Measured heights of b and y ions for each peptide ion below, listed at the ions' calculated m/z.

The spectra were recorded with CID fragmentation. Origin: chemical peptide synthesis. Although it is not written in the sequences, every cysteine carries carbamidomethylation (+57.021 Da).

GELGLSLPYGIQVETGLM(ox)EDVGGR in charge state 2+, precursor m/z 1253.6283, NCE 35
357.177:0.001 b4
388.230:0.040 y4
470.261:0.015 b5
503.257:0.031 y5
557.293:0.022 b6
632.300:0.033 y6
670.377:0.099 b7
760.375:0.005 y14^2+
767.430:0.006 b8
779.335:0.069 y7
870.417:0.005 y16^2+
892.419:0.024 y8
918.943:0.159 y17^2+
930.493:0.028 b9
949.441:0.139 y9
975.485:0.125 y18^2+
987.515:0.037 b10
1019.002:0.056 y19^2+
1050.488:0.191 y10
1075.544:0.034 y20^2+
1100.599:0.061 b11
1104.054:0.077 y21^2+
1160.596:0.079 y22^2+
1179.531:0.310 y11
1228.657:0.042 b12
1278.599:0.174 y12
1327.726:0.058 b13
1406.658:0.279 y13
1456.768:0.051 b14
1519.742:0.057 y14
1557.816:0.032 b15
1576.764:0.189 y15
1614.837:0.011 b16
1727.921:0.025 b17
1739.827:0.031 y16
1836.880:1.000 y17
1874.957:0.014 b18
1949.964:0.041 y18

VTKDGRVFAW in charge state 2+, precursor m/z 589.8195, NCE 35
201.123:0.062 b2
205.097:0.155 y1
251.137:0.003 b5^2+
276.134:0.099 y2
329.188:0.031 b6^2+
329.218:0.031 b3
368.200:0.008 y6^2+
378.722:0.019 b7^2+
423.203:0.037 y3
444.245:0.113 b4
452.256:0.053 b8^2+
487.775:0.313 b9^2+
489.761:1.000 y8^2+
501.267:0.023 b5
522.271:0.025 y4
540.285:0.576 y9^2+
657.368:0.032 b6
678.372:0.024 y5
735.394:0.250 y6
756.436:0.101 b7
850.421:0.509 y7
903.505:0.144 b8
974.542:0.204 b9
978.516:0.182 y8
1079.563:0.015 y9

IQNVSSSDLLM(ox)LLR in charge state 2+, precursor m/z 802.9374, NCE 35
242.150:0.090 b2
288.203:0.056 y2
356.193:0.145 b3
401.287:0.128 y3
445.262:0.002 y7^2+
455.261:0.225 b4
532.294:0.004 y9^2+
542.293:0.056 b5
548.323:0.251 y4
625.345:0.006 y11^2+
629.325:0.039 b6
661.407:0.182 y5
682.366:0.042 y12^2+
716.357:0.040 b7
746.395:0.074 y13^2+
774.491:0.160 y6
831.384:0.039 b8
889.518:0.156 y7
944.468:0.055 b9
976.550:0.244 y8
1057.552:0.099 b10
1063.582:0.338 y9
1150.614:1.000 y10
1204.588:0.085 b11
1249.682:0.134 y11
1317.672:0.058 b12
1363.725:0.365 y12
1430.756:0.158 b13
1491.784:0.001 y13